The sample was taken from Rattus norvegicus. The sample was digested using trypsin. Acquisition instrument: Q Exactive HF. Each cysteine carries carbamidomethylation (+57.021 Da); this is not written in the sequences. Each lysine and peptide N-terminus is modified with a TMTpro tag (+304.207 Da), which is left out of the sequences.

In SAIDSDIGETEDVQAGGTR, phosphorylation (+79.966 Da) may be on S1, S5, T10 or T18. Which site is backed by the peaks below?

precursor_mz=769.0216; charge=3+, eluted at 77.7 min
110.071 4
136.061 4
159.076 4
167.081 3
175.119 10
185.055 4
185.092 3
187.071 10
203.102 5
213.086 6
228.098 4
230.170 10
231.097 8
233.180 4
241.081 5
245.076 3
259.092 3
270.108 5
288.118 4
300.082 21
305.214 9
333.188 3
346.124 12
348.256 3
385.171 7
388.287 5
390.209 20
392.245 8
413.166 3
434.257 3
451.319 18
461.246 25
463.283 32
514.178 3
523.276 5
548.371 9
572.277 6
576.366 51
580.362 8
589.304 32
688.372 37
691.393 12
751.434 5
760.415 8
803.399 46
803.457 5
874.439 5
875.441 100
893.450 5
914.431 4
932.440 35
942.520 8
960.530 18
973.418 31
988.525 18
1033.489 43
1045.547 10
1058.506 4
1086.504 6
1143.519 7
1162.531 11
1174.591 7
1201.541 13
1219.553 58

The residue carrying it is S5: SAIDS[Phospho]DIGETEDVQAGGTR. S5 fits b2 at 463.283, b3 at 576.366 and b4 at 691.393; the alternative, S1, fails to. S5 fits b6 at 973.418, y10 at 1033.489 and y12 at 1219.553; the alternative, T10, fails to. When tested against y8 at 803.399, y10 at 1033.489 and y12 at 1219.553, the placement at S5 holds and the placement at T18 does not.

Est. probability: 0.99
Peak annotations:
159.076	internal-GT
175.119	y1
187.071	internal-GE
203.102	internal-ET-CO
213.086	internal-ET-H2O
231.097	internal-ET
245.076	internal-ED
270.108	internal-GET-H2O
288.118	internal-GET
305.214	cleaved tag
333.188	y3
346.124	internal-TED
390.209	y4
392.245	b1
461.246	y5
463.283	b2
548.371	a3
572.277	y6-NH3
576.366	b3
589.304	y6
688.372	y7
691.393	b4
760.415	b5-H3PO4
803.399	y8
875.441	b6-H3PO4
914.431	y9-H2O
932.440	y9
973.418	b6
988.525	b7-H3PO4
1033.489	y10
1045.547	b8-H3PO4
1058.506	a7
1086.504	b7
1143.519	b8
1162.531	y11
1174.591	b9-H3PO4
1201.541	y12-H2O
1219.553	y12